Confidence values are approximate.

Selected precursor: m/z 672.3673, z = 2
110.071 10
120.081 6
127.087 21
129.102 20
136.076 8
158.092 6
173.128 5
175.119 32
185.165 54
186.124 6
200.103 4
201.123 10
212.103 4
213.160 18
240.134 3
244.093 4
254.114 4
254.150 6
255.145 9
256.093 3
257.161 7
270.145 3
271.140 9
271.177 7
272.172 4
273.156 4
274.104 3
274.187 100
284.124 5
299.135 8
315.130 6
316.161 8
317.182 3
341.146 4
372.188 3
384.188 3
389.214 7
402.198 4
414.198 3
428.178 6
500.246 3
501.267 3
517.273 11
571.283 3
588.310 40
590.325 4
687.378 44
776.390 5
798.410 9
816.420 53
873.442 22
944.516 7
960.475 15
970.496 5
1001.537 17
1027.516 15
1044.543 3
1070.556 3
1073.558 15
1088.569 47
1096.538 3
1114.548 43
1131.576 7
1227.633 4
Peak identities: no ion series assigned
Likeliest peptide: unidentified
Neutral mass: 1342.720 Da

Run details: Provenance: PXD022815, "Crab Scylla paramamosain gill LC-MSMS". Sampled organism(s): Scylla paramamosain. Cleavage enzyme: trypsin. MS/MS on Orbitrap Fusion Lumos, fragmentation by HCD.